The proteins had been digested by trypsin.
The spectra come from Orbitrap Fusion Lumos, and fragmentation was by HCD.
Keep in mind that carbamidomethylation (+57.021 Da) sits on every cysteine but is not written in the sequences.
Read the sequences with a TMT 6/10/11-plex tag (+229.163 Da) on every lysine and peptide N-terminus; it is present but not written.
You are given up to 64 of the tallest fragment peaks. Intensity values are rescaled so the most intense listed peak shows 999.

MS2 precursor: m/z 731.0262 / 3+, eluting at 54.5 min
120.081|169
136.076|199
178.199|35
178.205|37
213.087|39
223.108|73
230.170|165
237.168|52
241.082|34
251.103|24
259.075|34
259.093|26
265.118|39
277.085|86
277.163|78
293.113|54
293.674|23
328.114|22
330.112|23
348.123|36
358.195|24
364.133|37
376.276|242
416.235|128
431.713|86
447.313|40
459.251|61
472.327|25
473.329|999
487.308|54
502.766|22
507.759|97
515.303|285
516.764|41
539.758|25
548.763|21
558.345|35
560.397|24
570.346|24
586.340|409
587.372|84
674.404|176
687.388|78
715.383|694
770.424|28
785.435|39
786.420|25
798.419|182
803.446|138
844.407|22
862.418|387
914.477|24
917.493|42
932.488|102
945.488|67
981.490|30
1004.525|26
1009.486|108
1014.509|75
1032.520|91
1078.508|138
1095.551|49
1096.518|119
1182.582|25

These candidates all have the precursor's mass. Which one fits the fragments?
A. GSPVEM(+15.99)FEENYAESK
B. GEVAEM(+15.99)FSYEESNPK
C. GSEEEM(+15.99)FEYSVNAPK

B. Looking at matched b and y ions, we get 2 for A, 16 for B and 3 for C.

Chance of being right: 99%
Annotation: [(120.081, "Imm-F"), (136.076, "Imm-Y"), (223.108, "internal SY-CO"), (230.170, "intact tag"), (237.168, "y2^2"), (241.082, "internal EE-H2O"), (251.103, "internal SY"), (259.075, "internal EM(+15.99)-H2O"), (259.093, "internal EE"), (265.118, "internal YE-CO"), (277.085, "internal EM(+15.99)"), (293.113, "internal YE"), (330.112, "internal AEM(+15.99)-H2O"), (348.123, "internal AEM(+15.99)"), (376.276, "y1"), (416.235, "b2"), (473.329, "y2"), (487.308, "a3"), (515.303, "b3"), (558.345, "a4"), (570.346, "y3-NH3"), (586.340, "b4"), (587.372, "y3"), (674.404, "y4"), (687.388, "a5"), (715.383, "b5"), (785.435, "y5-H2O"), (786.420, "y5-NH3"), (798.419, "b6-CH4SO"), (803.446, "y5"), (844.407, "b6-H2O"), (862.418, "b6"), (914.477, "y6-H2O"), (932.488, "y6"), (945.488, "b7-CH4SO"), (981.490, "a7"), (1009.486, "b7"), (1032.520, "b8-CH4SO"), (1078.508, "b8-H2O"), (1095.551, "y7"), (1096.518, "b8"), (1182.582, "y8")]